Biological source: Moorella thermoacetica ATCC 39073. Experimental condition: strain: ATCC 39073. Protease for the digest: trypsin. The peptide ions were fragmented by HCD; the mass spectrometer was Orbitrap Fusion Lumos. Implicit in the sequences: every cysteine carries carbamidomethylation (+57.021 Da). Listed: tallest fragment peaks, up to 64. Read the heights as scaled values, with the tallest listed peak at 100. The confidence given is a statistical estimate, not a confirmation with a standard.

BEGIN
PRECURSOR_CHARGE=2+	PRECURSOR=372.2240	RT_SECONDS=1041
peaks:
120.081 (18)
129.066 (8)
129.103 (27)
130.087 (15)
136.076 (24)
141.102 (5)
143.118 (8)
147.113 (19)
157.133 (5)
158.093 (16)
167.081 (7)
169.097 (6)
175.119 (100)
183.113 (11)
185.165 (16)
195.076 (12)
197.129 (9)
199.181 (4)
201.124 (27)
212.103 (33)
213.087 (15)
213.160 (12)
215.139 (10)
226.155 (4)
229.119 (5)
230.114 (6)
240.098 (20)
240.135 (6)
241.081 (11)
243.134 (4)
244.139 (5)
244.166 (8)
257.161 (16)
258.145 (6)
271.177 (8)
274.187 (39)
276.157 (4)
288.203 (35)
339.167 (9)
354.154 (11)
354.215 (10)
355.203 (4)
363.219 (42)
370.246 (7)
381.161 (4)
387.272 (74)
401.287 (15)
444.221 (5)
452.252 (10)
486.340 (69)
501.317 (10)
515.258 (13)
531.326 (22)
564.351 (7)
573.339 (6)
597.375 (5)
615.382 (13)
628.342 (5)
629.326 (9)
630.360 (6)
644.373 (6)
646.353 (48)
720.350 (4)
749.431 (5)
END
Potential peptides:
* VAVEVAR, 70%
* GADLVIR, 5%
* something unlisted, 25%
Different peptides fit this precursor.
Assignments, taking the likeliest candidate: 143.118 -> a2 | 158.093 -> y1-17 | 175.119 -> y1 | 363.219 -> precursor-18^2+ | 573.339 -> y5 | 644.373 -> y6